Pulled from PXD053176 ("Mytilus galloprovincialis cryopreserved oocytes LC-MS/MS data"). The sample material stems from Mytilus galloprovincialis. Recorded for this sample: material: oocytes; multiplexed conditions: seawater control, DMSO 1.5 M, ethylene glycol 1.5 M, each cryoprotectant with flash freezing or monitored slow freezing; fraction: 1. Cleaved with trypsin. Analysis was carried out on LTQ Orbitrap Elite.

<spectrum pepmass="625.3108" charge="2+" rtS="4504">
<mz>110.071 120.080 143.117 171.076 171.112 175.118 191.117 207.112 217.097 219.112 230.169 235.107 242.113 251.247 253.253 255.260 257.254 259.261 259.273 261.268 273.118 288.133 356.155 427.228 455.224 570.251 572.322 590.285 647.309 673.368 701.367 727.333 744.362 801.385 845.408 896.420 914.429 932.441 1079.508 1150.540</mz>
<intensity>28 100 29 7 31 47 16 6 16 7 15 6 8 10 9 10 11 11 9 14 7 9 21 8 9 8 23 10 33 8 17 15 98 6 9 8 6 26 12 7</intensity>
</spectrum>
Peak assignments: {"y1 +R": 175.118, "y5": 590.285, "y6 +G": 647.309, "y7 +P": 744.362, "y8 +T": 845.408, "y9 +S": 932.441, "y10 +F": 1079.508, "y11 +A": 1150.540, "b2 +VA": 171.112, "y2-NH3": 273.118, "y7-NH3": 727.333, "y9-H2O": 914.429, "a2": 143.117, "int AF-CO": 191.117, "int FS-CO": 207.112, "int FS-H2O": 217.097, "int AF": 219.112, "int FS": 235.107, "int PGS": 242.113, "int PGSN": 356.155, "int PGSNV": 455.224, "int PGSNVD": 570.251, "imm F": 120.080}
Proposed sequence: VAFSTPGSNVDR
Certainty: near certain, 99%
Monoisotopic mass: 1248.6099 Da
Bond coverage: 8 of 11
Protein: Vitellogenin domain-containing protein (MGAL_10B034052, A0A8B6EE10)
Residues the ladder does not order: S8-D11